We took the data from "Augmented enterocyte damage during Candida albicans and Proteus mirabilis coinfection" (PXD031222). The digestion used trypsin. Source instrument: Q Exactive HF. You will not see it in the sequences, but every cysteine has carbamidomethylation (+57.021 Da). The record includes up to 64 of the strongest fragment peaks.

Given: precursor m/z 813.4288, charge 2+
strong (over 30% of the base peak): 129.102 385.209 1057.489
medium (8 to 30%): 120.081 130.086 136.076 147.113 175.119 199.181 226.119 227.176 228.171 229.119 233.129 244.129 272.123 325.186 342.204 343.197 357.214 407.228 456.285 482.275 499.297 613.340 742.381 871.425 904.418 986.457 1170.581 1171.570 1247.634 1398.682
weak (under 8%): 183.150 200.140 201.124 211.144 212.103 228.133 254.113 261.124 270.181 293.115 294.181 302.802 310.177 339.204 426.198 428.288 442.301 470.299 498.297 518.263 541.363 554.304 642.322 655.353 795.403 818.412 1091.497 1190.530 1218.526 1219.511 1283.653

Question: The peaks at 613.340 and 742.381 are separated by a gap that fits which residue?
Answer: Taking the difference yields 129.041, in agreement with glutamate (E), residue mass 129.043.

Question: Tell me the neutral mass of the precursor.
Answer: The expression (m/z − 1.00728) × 2 evaluates to 1624.843 Da.

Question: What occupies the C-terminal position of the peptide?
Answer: The residue is arginine (R).

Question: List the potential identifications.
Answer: VKDLIADEENPNLR
Certainty: near certain

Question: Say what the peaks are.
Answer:
y9: 1057.489
b3: 343.197
y7: 871.425
y10: 1170.581
y4: 499.297
y8: 986.457
y12: 1398.682
y1: 175.119
b2: 228.171
y5: 613.340
y4-17: 482.275
b4: 456.285
int DLI: 342.204
y6: 742.381
int KDL: 357.214
b3-18: 325.186
y11: 1283.653
int KDLI: 470.299
b2-17: 211.144
a4: 428.288

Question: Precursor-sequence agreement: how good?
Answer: Theoretical m/z = 813.4283, thus error = +0.6 ppm.